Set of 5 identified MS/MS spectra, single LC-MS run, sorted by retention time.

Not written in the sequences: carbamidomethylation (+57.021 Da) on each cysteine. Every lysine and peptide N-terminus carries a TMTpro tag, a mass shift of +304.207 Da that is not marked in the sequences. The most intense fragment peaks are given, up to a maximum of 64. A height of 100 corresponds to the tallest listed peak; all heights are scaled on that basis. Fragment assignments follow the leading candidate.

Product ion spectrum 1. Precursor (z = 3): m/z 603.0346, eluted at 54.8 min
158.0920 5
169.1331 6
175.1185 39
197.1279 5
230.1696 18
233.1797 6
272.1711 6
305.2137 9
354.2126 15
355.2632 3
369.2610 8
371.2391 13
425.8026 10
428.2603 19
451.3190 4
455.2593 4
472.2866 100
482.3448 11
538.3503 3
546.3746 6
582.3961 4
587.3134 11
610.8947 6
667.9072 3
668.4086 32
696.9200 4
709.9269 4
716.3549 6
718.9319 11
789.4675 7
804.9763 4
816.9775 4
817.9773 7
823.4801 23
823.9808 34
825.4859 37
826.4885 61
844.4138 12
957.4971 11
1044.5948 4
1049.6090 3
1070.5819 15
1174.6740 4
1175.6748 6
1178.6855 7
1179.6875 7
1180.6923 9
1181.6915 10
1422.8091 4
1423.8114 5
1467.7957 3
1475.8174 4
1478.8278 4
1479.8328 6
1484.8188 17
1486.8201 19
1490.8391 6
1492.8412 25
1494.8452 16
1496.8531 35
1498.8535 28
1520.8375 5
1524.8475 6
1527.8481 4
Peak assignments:
y1 +R	175.1185
y3 +PV	371.2391
y4 +T	472.2866
y5 +D	587.3134
y6 +E	716.3549
y7 +Q	844.4138
y8 +L	957.4971
y9 +L	1070.5819
b1++ +K	369.2610
b2++ +L	425.8026
b3++ +L	482.3448
b4++ +Q	546.3746
b5++ +E	610.8947
b6++ +D	668.4086
b7++ +T	718.9319
y1-NH3	158.0920
y3-NH3	354.2126
y4-NH3	455.2593
b7-H2O++	709.9269
tag ion	305.2137
Peptide: KLLQEDTPVR, 0.99

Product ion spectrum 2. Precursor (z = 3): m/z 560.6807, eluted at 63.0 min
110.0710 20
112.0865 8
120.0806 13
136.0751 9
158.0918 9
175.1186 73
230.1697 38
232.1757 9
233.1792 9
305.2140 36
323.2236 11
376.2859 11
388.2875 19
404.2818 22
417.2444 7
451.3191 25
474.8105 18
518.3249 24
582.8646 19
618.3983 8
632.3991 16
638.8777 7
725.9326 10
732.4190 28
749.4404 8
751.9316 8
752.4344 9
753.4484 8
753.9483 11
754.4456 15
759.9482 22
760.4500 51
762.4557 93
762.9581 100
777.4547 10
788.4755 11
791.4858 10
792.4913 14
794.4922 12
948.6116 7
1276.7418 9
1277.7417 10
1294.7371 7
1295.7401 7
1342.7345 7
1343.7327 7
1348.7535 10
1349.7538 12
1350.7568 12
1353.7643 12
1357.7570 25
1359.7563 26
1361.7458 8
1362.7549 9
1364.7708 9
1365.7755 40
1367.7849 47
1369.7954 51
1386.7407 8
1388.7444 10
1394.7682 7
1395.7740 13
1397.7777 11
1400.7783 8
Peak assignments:
y1 +R	175.1186
y3 +LE	417.2444
y5 +KV	948.6116
y5++	474.8105
y8 +NVD	1276.7418
y8++	638.8777
b1 +V	404.2818
b2 +N	518.3249
b4 +VD	732.4190
b5++ +K	582.8646
b6++ +V	632.3991
y1-NH3	158.0918
a1	376.2859
imm. R-NH3	112.0865
tag ion	305.2140
y8 M+1	1277.7417
Peptide: VNVDKVLER, 0.99

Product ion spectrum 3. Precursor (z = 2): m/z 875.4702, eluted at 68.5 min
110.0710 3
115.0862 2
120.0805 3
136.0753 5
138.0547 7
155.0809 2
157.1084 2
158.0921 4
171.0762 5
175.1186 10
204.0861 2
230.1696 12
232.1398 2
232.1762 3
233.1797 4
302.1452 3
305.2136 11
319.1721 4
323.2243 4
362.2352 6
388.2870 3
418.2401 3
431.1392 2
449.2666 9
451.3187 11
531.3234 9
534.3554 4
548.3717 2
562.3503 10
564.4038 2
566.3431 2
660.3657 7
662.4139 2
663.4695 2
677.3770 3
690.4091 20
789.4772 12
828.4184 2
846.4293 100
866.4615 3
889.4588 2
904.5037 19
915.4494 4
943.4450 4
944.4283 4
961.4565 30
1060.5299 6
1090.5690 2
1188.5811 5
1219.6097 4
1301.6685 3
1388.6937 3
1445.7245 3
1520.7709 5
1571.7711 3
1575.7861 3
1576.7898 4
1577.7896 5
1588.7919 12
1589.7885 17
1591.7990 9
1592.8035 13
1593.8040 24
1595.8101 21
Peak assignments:
y1 +R	175.1186
y2 +G	232.1398
y3 +S	319.1721
y4 +V	418.2401
y5 +L	531.3234
y6 +E	660.3657
y8 +GE	846.4293
y9 +D	961.4565
y10 +V	1060.5299
y11 +Q	1188.5811
y12 +I	1301.6685
y13 +S	1388.6937
b1 +G	362.2352
b2 +S	449.2666
b3 +I	562.3503
b4 +Q	690.4091
b5 +V	789.4772
b6 +D	904.5037
b8 +GE	1090.5690
b9 +E	1219.6097
y1-H2O	157.1084
y1-NH3	158.0921
y3-NH3	302.1452
y8-H2O	828.4184
y9-H2O	943.4450
y9-NH3	944.4283
a3	534.3554
a4	662.4139
p-H2O++	866.4615
internal-DGEE	431.1392
tag ion	305.2136
Peptide: GSIQVDGEELVSGR, 0.99

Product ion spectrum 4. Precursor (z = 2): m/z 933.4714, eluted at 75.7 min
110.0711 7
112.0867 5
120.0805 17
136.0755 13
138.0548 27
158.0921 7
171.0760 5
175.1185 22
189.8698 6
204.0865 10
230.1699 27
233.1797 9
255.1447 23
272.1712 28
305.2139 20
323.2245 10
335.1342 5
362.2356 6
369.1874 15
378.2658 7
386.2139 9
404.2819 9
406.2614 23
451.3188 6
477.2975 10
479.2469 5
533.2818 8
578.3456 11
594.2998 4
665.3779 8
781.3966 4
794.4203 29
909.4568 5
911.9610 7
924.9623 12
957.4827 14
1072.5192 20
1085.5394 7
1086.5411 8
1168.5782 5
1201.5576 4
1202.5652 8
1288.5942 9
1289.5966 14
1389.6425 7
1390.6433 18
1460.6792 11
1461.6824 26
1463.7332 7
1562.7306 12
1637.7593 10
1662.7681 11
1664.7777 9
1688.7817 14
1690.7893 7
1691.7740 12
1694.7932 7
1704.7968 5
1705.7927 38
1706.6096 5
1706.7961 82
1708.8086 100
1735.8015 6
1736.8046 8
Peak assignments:
y1 +R	175.1185
y2 +P	272.1712
y3 +N	386.2139
y4 +F	533.2818
y6 +TF	781.3966
y7 +Q	909.4568
y8 +Y	1072.5192
y9 +E	1201.5576
y10 +S	1288.5942
y11 +T	1389.6425
y12 +A	1460.6792
b1 +T	406.2614
b2 +A	477.2975
b3 +T	578.3456
b4 +S	665.3779
b5 +E	794.4203
b6 +Y	957.4827
b7 +Q	1085.5394
y1-NH3	158.0921
y2-NH3	255.1447
y3-NH3	369.1874
b8-H2O	1168.5782
a1	378.2658
p-NH3++	924.9623
imm. R-NH3	112.0867
imm. F	120.0805
imm. Y	136.0755
tag ion	305.2139
b7 M+1	1086.5411
y10 M+1	1289.5966
Peptide: TATSEYQTFFNPR, 0.99

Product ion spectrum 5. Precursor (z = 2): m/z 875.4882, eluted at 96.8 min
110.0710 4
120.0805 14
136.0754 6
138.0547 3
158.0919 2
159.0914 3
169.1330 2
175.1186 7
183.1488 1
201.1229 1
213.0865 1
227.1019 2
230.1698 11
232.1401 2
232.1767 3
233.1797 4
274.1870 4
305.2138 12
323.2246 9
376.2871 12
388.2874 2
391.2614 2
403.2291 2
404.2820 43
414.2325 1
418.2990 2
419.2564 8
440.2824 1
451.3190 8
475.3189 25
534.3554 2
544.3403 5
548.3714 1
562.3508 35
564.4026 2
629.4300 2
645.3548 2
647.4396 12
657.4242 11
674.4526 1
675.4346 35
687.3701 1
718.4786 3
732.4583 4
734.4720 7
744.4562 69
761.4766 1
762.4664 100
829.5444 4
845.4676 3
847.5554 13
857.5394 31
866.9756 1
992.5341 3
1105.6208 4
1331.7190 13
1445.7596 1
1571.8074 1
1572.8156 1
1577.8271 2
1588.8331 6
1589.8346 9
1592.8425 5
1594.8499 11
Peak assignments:
y1 +R	175.1186
y2 +V	274.1870
y3 +E	403.2291
y11	1331.7190
b1 +N	419.2564
b3 +PE	645.3548
b5 +SL	845.4676
b6 +F	992.5341
b7 +L	1105.6208
y1-NH3	158.0919
a1	391.2614
p-NH3++	866.9756
imm. F	120.0805
tag ion	305.2138
Peptide: NPESLFLLEEVR, 0.90

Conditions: The sample comes from Homo sapiens. Cleavage enzyme: trypsin. The peptide ions were fragmented by HCD; the mass spectrometer was Orbitrap Exploris 480.